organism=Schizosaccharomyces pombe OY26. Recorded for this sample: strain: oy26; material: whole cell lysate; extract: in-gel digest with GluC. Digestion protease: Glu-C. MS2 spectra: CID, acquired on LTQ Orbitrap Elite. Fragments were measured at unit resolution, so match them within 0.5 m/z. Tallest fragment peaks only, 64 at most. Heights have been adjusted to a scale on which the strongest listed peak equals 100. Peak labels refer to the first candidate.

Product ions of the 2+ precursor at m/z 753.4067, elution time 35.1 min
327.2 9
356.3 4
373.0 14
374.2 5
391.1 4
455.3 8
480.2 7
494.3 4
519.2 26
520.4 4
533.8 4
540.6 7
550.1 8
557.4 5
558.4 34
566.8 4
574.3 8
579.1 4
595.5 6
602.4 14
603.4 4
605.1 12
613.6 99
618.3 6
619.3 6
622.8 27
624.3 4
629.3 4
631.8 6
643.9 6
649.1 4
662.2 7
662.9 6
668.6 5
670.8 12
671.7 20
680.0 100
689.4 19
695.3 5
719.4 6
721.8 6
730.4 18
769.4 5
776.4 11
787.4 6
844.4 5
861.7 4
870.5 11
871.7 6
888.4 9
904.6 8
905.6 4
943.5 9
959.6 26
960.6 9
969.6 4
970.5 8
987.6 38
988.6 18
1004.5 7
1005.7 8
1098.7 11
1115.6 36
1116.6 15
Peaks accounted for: 391.1 is y3+, 519.2 is y4+, 618.3 is y5+, 719.4 is y6+, 776.4 is y7+, 904.6 is y8+, 327.2 is b3+, 455.3 is b4+, 602.4 is b5+, 730.4 is b6+, 787.4 is b7+, 888.4 is b8+, 987.6 is b9+, 1115.6 is b10+, 558.4 is b10++, 680.0 is b12++, 373.0 is y3-H2O+, 769.4 is b7-H2O+, 870.5 is b8-H2O+, 969.6 is b9-H2O+, 970.5 is b9-NH3+, 1098.7 is b10-NH3+, 574.3 is a5+, 959.6 is a9+, 520.4 is y4+ isotope, 603.4 is b5+ isotope, 871.7 is b8-H2O+ isotope, 905.6 is y8+ isotope, 988.6 is b9+ isotope, 1116.6 is b10+ isotope
Interpretation: AVRQFKGTVKQDE
How sure: secure
Modifications: none
Mass error: -0.6 ppm
Explained intensity: 58%
Bond coverage: 9 of 12
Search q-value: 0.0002
Order not fixed by the main ion series: A1-R3, Q11-D12